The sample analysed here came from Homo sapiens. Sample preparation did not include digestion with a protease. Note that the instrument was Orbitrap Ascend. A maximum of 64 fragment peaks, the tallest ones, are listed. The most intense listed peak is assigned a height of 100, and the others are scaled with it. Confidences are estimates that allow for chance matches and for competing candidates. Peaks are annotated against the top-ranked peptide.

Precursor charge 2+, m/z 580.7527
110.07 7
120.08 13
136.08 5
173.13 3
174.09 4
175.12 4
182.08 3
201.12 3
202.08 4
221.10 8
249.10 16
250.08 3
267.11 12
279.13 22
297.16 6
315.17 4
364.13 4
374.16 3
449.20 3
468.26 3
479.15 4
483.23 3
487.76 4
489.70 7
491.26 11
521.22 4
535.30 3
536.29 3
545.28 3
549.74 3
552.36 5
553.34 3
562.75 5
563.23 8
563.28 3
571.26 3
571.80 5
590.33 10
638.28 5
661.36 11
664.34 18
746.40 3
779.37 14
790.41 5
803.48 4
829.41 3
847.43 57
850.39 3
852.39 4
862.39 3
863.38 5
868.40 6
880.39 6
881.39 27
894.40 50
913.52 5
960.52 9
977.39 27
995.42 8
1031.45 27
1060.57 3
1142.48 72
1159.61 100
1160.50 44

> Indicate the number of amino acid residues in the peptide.
It has 9 residues.

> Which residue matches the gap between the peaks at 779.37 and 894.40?
The separation is 115.03, consistent with aspartate (D) at residue mass 115.03.

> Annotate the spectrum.
y4	535.30
y5 +E	664.34
y6 +D	779.37
y7 +D	894.40
y8 +H	1031.45
b2 +EH	267.11
b8	995.42
b2-H2O	249.10
b3-H2O	364.13
b4-H2O	479.15
b8-NH3²⁺	489.70
parent	1160.50
imm(H)	110.07
imm(F)	120.08

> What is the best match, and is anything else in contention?
- EHDDERVNF - 0.99

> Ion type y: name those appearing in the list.
y4, y5, y6, y7 and y8.

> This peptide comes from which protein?
Nuclear RNA export factor 1 (NXF1, Q9UBU9), residues 10 to 18.